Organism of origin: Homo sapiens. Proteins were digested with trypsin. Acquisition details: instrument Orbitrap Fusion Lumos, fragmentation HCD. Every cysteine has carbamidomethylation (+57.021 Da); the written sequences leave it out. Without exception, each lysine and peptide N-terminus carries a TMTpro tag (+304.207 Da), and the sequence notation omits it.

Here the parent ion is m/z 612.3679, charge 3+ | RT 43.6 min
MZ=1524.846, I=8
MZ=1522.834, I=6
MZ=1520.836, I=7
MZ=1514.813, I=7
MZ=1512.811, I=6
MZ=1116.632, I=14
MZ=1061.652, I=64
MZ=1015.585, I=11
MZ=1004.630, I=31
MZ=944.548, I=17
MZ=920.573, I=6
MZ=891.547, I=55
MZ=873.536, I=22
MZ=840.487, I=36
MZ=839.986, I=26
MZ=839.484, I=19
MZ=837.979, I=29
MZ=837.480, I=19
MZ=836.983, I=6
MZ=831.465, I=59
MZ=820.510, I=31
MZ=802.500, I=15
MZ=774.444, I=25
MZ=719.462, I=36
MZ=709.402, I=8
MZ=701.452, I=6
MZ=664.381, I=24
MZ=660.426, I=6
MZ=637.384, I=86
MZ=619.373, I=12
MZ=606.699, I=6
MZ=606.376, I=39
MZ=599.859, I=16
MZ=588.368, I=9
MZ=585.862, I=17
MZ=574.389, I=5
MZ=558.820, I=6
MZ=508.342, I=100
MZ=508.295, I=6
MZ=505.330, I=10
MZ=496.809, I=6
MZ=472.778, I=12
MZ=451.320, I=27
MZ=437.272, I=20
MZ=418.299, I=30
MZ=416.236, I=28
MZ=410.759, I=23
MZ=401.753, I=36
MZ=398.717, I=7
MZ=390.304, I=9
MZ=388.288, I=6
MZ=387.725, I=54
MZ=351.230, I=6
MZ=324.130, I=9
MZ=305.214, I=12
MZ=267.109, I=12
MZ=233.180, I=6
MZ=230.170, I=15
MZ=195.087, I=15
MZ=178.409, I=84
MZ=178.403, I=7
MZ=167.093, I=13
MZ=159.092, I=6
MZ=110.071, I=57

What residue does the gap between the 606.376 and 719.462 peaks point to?
For a gap of 113.086, the match is leucine or isoleucine (L/I), with residue mass 113.084.

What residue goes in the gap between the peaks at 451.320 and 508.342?
Between the peaks lies a gap of 57.022, matching glycine (G), for which the residue mass is 57.021.

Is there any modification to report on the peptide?
No modification to report.

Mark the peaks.
451.320 -> y1 +K; 508.342 -> y2 +G; 637.384 -> y3 +E; 774.444 -> y4 +H; 387.725 -> y4(2+); 831.465 -> y5 +G; 416.236 -> y5(2+); 944.548 -> y6 +L; 472.778 -> y6(2+); 1015.585 -> y7 +A; 508.295 -> y7(2+); 1116.632 -> y8 +T; 558.820 -> y8(2+); 709.402 -> y11(2+) +STI; 418.299 -> b1 +I; 505.330 -> b2 +S; 606.376 -> b3 +T; 719.462 -> b4 +I; 820.510 -> b5 +T; 891.547 -> b6 +A; 1004.630 -> b7 +L; 1061.652 -> b8 +G; 599.859 -> b9(2+) +H; 664.381 -> b10(2+) +E; 619.373 -> y3-H2O; 588.368 -> b3-H2O; 701.452 -> b4-H2O; 802.500 -> b5-H2O; 873.536 -> b6-H2O; 390.304 -> a1; 167.093 -> internal GH-CO; 195.087 -> internal GH; 267.109 -> internal HE; 324.130 -> internal GHE; 110.071 -> immonium H; 305.214 -> cleaved tag

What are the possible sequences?
ISTITALGHEGK (99%)

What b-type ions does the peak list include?
b1, b2, b3, b4, b5, b6, b7, b8, b9 and b10.

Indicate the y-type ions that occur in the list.
y1, y2, y3, y4, y5, y6, y7, y8 and y11.